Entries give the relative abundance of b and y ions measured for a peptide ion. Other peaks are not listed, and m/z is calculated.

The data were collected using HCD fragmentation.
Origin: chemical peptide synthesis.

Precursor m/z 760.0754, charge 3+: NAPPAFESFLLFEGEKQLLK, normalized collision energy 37
147.113 47 y1
186.087 45 b2
260.197 35 y2
283.140 51 b3
373.281 22 y3
408.253 15 y7++
472.774 9 y8++
501.340 32 y4
546.308 19 y9++
602.850 9 y10++
629.434 36 y5
659.392 3 y11++
758.477 9 y6
815.499 79 y7
840.964 4 y14++
889.443 100 b16++
914.498 7 y15++
944.541 55 y8
998.543 12 y17++
1047.069 13 y18++
1091.609 73 y9
1204.694 34 y10
1317.778 16 y11
1551.878 8 y13

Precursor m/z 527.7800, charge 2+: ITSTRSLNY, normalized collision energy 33
182.081 15 y1
215.139 19 b2
296.124 5 y2
409.208 1 y3
437.243 1 b8++
559.320 3 b5
646.352 6 b6
652.341 3 y5
753.389 8 y6
759.436 10 b7
840.421 100 y7
873.479 16 b8
941.469 67 y8

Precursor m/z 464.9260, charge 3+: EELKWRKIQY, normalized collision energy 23
182.081 100 y1
259.092 26 b2
372.177 7 b3
447.253 33 y6++
511.301 32 y7++
542.319 8 b8++
567.843 92 y8++
606.348 85 b9++
632.364 17 y9++

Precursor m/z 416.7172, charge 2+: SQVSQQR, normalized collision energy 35
175.119 60 y1
216.098 73 b2
303.178 5 y2
315.166 5 b3
431.236 9 y3
518.268 95 y4
617.337 100 y5

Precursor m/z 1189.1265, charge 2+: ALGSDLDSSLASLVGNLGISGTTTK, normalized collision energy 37
147.113 12 y1
185.128 31 b2
242.150 12 b3
248.160 26 y2
329.182 8 b4
349.208 21 y3
444.209 21 b5
450.256 11 y4
507.277 34 y5
557.293 11 b6
594.309 100 y6
672.320 13 b7
707.393 21 y7
759.352 7 b8
764.415 65 y8
846.384 6 b9
877.499 31 y9
991.542 14 y10
1048.563 61 y11
1147.632 27 y12
1260.716 12 y13
1347.748 26 y14
1418.785 19 y15
1705.933 5 y18

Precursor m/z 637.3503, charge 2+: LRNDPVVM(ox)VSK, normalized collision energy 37
147.113 20 y1
234.145 54 y2
270.192 5 b2
298.661 8 b5++
333.213 15 y3
348.195 8 b6++
384.235 4 b3
388.223 1 y7++
397.730 11 b7++
471.247 10 b8++
480.249 9 y4
499.262 100 b4
520.781 1 b9++
564.298 1 b10++
579.317 4 y5
596.315 12 b5
695.383 49 b6
775.438 7 y7
794.452 43 b7
890.465 1 y8
941.487 16 b8
1004.508 1 y9
1040.556 3 b9
1127.588 2 b10

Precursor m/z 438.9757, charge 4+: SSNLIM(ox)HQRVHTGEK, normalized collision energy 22
147.113 9 y1
175.071 23 b2
289.114 3 b3
364.528 1 y9+++
402.198 1 b4
413.540 5 y10+++
413.730 1 y7++
434.225 2 y4
451.235 28 y11+++
477.759 4 y8++
488.930 30 y12+++
526.944 100 y13+++
536.263 1 b14+++
542.272 3 b9++
546.289 6 y9++
555.955 45 y14+++
619.807 10 y10++
676.349 19 y11++
732.891 4 y12++

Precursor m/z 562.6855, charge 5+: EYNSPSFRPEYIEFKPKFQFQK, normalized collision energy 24
147.113 14 y1
293.113 14 b2
399.897 18 y9+++
461.761 20 y7++
550.298 7 y4
599.343 24 y9++
610.326 31 y14+++
663.864 24 y10++
711.382 23 y16+++
740.393 77 y17+++
772.744 100 y18+++
922.515 7 y7

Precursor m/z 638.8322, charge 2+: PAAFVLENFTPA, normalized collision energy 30
169.097 5 b2
187.108 100 y2
240.134 8 b3
288.155 6 y3
387.203 10 b4
486.271 15 b5
599.355 8 b6
728.398 7 b7
842.441 8 b8
989.509 6 b9
1090.557 3 b10

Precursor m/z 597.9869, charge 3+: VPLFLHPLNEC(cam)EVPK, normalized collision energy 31
147.113 6 y1
197.128 18 b2
244.166 100 y2
310.213 3 b3
343.234 10 y3
354.216 3 b6++
402.742 1 b7++
457.281 2 b4
543.268 45 y9++
570.365 1 b5
580.827 1 b10++
611.798 28 y10++
632.307 4 y5
660.842 1 b11++
668.340 10 y11++
707.424 7 b6
725.363 7 b12++
741.874 61 y12++
761.350 6 y6
798.416 68 y13++
846.943 43 y14++
875.393 29 y7
988.477 8 y8
1085.530 64 y9
1222.589 8 y10
1449.719 7 b12

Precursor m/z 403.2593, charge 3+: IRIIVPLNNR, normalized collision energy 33
175.119 15 y1
192.142 1 b3++
248.684 1 b4++
270.192 20 b2
289.162 5 y2
307.174 22 y5++
346.745 1 b6++
383.277 32 b3
403.205 74 y3
496.361 84 b4
516.289 47 y4
547.843 1 y9++
595.429 53 b5
613.342 100 y5
712.410 2 y6

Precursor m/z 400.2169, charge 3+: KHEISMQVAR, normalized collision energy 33
173.116 1 y3++
175.119 72 y1
198.106 2 b3++
246.156 58 y2
254.648 1 b4++
266.161 15 b2
298.164 4 b5++
302.665 2 y5++
345.224 100 y3
363.684 4 b6++
395.204 18 b3
427.713 2 b7++
473.283 92 y4
508.288 6 b4
595.320 20 b5
604.324 24 y5
691.356 17 y6
726.360 9 b6
804.440 1 y7
854.419 3 b7

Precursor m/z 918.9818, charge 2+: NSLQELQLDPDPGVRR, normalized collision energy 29
175.119 12 y1
315.166 4 b3
443.225 6 b4
572.267 10 b5
584.363 100 y5
685.352 12 b6
796.442 48 y7
813.410 10 b7
926.494 11 b8
1041.521 25 b9
1253.601 13 b11

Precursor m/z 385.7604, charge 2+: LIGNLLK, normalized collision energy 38
147.113 74 y1
227.175 23 b2
260.197 97 y2
373.281 25 y3
398.240 51 b4
487.324 7 y4
511.324 8 b5
544.345 100 y5
657.429 30 y6